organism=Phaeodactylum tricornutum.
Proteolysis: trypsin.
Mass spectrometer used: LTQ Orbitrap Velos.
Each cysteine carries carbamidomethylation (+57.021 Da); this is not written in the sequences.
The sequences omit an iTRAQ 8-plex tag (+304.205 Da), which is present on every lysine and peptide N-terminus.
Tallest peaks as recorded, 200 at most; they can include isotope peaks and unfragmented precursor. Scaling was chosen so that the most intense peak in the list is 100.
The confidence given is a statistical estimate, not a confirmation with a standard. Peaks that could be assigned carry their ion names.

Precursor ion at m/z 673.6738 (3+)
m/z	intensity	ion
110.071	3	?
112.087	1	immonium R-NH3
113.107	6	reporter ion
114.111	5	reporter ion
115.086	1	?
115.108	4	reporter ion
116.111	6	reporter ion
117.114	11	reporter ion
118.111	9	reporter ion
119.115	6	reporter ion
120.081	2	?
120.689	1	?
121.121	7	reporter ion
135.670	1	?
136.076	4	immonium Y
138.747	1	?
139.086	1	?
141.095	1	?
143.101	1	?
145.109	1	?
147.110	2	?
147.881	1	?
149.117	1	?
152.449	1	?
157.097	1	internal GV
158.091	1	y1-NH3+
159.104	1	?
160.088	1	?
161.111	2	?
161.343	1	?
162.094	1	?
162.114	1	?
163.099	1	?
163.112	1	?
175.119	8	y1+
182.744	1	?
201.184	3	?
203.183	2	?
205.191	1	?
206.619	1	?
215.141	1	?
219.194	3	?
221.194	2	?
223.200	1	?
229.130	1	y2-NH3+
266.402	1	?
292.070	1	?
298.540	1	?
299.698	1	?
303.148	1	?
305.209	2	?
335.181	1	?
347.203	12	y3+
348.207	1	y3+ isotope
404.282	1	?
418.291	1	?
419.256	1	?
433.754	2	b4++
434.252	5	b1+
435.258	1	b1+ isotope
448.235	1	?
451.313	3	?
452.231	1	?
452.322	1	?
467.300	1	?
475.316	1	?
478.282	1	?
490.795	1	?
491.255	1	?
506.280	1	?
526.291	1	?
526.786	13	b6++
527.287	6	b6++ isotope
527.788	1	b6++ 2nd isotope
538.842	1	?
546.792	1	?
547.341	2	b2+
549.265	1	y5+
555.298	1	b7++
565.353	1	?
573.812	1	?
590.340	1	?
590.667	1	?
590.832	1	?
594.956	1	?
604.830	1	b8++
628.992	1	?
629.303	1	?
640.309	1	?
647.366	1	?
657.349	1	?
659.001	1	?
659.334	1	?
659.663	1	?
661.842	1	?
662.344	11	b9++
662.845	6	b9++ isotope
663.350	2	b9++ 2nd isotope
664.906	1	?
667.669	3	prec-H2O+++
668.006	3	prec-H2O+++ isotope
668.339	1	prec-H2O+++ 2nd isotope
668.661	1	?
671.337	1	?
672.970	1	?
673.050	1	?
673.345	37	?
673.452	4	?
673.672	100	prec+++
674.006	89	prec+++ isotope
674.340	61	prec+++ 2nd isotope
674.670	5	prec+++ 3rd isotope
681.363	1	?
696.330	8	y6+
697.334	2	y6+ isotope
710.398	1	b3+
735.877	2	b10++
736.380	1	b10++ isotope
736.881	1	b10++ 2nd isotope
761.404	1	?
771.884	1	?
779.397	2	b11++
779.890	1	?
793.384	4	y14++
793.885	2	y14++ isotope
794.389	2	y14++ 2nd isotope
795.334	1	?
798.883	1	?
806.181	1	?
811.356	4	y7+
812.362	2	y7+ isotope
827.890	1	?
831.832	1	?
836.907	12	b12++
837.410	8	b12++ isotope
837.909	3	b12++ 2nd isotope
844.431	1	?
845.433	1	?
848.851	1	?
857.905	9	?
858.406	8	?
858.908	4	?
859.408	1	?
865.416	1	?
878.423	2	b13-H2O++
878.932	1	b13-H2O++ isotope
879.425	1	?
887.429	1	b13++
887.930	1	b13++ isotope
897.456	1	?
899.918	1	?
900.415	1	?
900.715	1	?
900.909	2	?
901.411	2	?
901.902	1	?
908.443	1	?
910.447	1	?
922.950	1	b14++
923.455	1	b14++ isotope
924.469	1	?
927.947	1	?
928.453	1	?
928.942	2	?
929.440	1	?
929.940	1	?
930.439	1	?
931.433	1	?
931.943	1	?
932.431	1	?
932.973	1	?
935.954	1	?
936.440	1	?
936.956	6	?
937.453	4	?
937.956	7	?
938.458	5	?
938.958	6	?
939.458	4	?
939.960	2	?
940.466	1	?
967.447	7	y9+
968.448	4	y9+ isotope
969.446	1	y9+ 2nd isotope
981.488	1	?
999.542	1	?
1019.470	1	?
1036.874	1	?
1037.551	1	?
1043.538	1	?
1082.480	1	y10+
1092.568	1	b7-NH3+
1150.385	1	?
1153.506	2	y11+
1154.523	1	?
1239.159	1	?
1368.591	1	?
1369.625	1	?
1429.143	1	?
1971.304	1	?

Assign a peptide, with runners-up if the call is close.
EIYRADGVDFSN[Deamidated]TAR
How sure: near certain, 99%